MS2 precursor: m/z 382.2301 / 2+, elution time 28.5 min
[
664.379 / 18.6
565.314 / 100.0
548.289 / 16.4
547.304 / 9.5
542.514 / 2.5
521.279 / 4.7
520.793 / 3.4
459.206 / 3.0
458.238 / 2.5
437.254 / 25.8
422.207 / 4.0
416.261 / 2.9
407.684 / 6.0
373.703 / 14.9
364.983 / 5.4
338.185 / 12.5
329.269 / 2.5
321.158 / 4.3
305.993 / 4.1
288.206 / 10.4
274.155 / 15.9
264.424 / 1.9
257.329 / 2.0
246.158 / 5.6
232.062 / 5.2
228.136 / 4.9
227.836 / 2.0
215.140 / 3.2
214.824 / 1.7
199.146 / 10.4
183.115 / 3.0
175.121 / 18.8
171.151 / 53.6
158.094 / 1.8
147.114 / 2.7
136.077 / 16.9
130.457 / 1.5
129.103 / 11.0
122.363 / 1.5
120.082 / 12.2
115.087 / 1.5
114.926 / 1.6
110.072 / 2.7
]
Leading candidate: VVQVYR (confidence 0.99)
Modifications: none | Formula: C35H58N10O9 | Monoisotopic mass: 762.4388 Da | Precursor mass error: +8.9 ppm | Intensity explained: 67% | Backbone bonds with an ion: 5 of 5 | Neutral mass: 762.446 Da | Order taken from the database: none
Peak identities:
565.314	y4
171.151	a2
437.254	y3
175.121	y1
664.379	y5
136.077	imm Y
548.289	y4-17
338.185	y2
199.146	b2
547.304	y4-18
228.136	int VQ
321.158	y2-17
158.094	y1-17

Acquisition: The sample originates from Homo sapiens. The digest was prepared with trypsin. Fragmented by HCD.